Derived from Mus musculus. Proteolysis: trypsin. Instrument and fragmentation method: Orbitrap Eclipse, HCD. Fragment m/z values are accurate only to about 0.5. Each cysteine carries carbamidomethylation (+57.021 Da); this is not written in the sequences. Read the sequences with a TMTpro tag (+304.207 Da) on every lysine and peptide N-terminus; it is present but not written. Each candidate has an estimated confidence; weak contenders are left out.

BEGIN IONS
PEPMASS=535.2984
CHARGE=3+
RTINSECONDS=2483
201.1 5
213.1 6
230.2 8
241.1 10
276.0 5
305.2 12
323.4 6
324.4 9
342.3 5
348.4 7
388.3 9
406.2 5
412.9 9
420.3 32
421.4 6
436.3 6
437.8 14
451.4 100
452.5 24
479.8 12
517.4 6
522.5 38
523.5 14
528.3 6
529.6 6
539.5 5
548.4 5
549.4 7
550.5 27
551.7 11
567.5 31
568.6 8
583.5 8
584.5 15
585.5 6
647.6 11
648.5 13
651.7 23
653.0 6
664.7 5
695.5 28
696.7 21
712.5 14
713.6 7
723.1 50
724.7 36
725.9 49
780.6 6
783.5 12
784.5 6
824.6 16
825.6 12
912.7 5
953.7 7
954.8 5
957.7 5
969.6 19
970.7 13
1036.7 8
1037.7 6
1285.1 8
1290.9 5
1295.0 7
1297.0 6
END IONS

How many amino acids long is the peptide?
The peptide is 8 residues long.

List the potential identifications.
DFQEETVK
Match probability: 99%

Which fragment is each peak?
451.4 is y1, 550.5 is y2, 276.0 is y2++, 651.7 is y3, 780.6 is y4, 420.3 is b1, 567.5 is b2, 695.5 is b3, 824.6 is b4, 412.9 is b4++, 953.7 is b5, 549.4 is b2-H2O, 1036.7 is b6-H2O, 539.5 is a2, 421.4 is b1 13C, 452.5 is y1 13C, 551.7 is y2 13C, 954.8 is b5 13C

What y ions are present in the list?
y1, y2, y3 and y4.